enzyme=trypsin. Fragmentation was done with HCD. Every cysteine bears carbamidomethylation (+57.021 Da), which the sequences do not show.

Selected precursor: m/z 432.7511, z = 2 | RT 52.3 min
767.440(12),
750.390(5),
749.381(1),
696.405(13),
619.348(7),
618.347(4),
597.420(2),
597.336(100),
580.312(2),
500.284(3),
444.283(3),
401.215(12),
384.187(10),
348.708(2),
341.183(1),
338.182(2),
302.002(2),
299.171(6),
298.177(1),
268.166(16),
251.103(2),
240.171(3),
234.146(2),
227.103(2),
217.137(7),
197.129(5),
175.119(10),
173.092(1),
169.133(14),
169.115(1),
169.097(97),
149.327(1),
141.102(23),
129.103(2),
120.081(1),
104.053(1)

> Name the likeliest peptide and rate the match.
PAVPVPER, probability 99%

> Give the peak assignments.
141.102	a2
169.097	b2
169.133	int. VP-28
175.119	y1
197.129	int. VP
227.103	int. PE
240.171	a3
268.166	b3
299.171	y5(2+)
348.708	y6(2+)
384.187	y3-17
401.215	y3
500.284	y4
580.312	y5-17
597.336	y5
696.405	y6
767.440	y7